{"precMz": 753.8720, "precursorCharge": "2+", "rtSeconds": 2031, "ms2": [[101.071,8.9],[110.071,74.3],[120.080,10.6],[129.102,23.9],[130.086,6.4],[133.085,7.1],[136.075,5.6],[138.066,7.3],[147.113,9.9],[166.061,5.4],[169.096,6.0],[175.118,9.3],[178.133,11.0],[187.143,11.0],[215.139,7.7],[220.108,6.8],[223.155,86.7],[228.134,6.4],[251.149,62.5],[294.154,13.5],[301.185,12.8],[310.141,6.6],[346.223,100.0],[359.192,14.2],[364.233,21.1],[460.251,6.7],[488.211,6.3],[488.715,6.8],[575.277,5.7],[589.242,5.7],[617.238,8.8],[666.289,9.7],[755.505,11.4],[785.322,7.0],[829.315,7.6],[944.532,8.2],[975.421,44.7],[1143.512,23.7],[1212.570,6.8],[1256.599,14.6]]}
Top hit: HILPAPPDC[Carbamidomethyl]FPDK
Estimated confidence: 99%
Next best: n/a
Modified residues: carbamidomethylation on C9 | Formula: C69H103N17O19S | Explained intensity: 76% | Source protein: Filamin-C (FLNC, Q14315) | Protein positions: 657-669 | Stretches of unproven order: H1-I2, P4-A5, P6-D8, C9-F10, P11-D12
Fragment assignments: 147.11 (y1), 359.19 (y3), 666.29 (y5), 975.42 (y8), 488.21 (y8^2), 1143.51 (y10), 1256.60 (y11), 251.15 (b2), 364.23 (b3), 129.10 (y1-H2O), 130.09 (y1-NH3), 346.22 (b3-H2O), 223.16 (a2), 169.10 (int(PA)), 310.14 (int(PPD)), 617.24 (int(PPDC[Carbamidomethyl]F)), 110.07 (Imm-H), 120.08 (Imm-F), 488.72 (y8^2+i)

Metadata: Sample origin: Homo sapiens. Experimental condition: run type: fraction series; strain: HCCLM3; material: cells; health: hepatocellular carcinoma; method: Q Exactive, data-dependent LC-MS/MS. Which fragmentation method? HCD.